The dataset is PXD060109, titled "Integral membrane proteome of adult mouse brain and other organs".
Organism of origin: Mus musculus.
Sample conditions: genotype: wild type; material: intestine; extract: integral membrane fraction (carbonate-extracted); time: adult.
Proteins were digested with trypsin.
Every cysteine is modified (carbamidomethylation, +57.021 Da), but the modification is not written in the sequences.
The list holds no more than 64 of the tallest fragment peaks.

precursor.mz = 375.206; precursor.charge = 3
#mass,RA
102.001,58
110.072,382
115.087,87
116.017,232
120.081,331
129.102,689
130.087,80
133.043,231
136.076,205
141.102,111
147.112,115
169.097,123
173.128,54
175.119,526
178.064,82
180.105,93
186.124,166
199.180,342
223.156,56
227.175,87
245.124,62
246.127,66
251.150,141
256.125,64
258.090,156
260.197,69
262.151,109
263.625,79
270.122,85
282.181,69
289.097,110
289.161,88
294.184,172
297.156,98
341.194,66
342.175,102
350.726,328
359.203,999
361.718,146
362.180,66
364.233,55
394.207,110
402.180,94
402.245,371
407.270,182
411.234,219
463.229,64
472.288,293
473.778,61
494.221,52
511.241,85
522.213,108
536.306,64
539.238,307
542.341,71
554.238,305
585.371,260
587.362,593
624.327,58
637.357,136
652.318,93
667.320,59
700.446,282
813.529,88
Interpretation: CQLHLLPSR
Est. probability: 0.99
Mods: only the fixed ones
Elemental formula: C48H82N16O13S
Calculated monoisotopic mass: 1122.5968 Da
Matched intensity: 39%
Protein match: Guanine nucleotide-exchange factor SEC12 (Preb, Q9WUQ2)
Observed mass: 1122.596 Da
Stretches of unproven order: C1-Q2
Identified fragments: imm H (110.072), a1 (133.043), y1 (175.119), y3 2+ (180.105), y2-NH3 (245.124), y2 (262.151), b4 2+ (270.122), b2 (289.097), y3-H2O (341.194), y3-NH3 (342.175), y3 (359.203), y6 2+ (361.718), internal-LHL (364.233), b3 (402.180), y4 (472.288), y8-NH3 2+ (473.778), a4 (511.241), b4-NH3 (522.213), b4 (539.238), y5 (585.371), a5 (624.327), b5 (652.318)